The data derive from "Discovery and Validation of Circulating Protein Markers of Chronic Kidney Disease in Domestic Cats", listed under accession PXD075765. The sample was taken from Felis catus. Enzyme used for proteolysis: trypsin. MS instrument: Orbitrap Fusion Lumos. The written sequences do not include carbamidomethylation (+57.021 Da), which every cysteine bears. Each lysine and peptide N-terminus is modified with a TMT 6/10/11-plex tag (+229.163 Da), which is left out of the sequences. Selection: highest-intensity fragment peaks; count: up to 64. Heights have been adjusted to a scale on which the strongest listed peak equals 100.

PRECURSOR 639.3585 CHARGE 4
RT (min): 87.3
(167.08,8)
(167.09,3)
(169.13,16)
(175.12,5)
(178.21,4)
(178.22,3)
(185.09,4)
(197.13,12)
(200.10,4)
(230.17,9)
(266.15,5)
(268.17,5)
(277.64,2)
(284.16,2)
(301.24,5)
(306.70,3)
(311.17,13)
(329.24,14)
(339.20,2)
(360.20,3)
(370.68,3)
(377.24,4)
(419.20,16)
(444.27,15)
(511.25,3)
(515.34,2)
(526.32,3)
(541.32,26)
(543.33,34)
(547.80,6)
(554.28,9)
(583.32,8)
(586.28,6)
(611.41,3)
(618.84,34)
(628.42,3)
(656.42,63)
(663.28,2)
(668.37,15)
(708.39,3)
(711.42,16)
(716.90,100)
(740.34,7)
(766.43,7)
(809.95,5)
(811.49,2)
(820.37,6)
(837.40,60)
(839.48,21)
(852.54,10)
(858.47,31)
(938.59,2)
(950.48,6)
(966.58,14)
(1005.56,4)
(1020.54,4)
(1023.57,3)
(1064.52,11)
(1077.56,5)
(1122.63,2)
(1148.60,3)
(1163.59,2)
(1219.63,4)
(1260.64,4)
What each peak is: y1 +R at 175.12, y5 at 586.28, y10^2+ at 547.80, y11^2+ +A at 583.32, y12^2+ +A at 618.84, y13^2+ +V at 668.37, y14^2+ +P at 716.90, y15^2+ +V at 766.43, y16^2+ +S at 809.95, y17^2+ +P at 858.47, b1 +V at 329.24, b3 +PN[Deamidated] at 541.32, b5 +VA at 711.42, b6 +Q at 839.48, b8 +PS at 1023.57, b9 +V at 1122.63, y9-NH3 at 1020.54, y10-NH3 at 1077.56, y11-NH3 at 1148.60, y12-NH3 at 1219.63, y14-NH3^2+ at 708.39, b8-H2O at 1005.56, a1 at 301.24, a6 at 811.49, internal-PS-H2O at 167.08, internal-VP-CO at 169.13, internal-PS at 185.09, internal-VP at 197.13, internal-AQ at 200.10, internal-PSV-H2O at 266.15, internal-PVA at 268.17, internal-PSV at 284.16, internal-PVAA at 339.20, internal-PN[Deamidated]VAQ at 511.25, tag ion at 230.17
Candidate: VPN[Deamidated]VAQPSVPVAAGPVVRPCPGR - 95%
Mods: deamidation on N3
Molecular formula: C110[13C]4H189N32[15N]O31S
Mass error: -0.1 ppm
Matched intensity: 56%
Cleavages seen: 13 of 22
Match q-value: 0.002
From protein: Alpha-2-HS-glycoprotein (AHSG, A0ABI7YYG7)
Protein positions: 333-355
Protein's organism: Felis catus
Neutral mass: 2553.405 Da
Order not fixed by the main ion series: P2-N3, V4-A5, G14-R18, P19-G22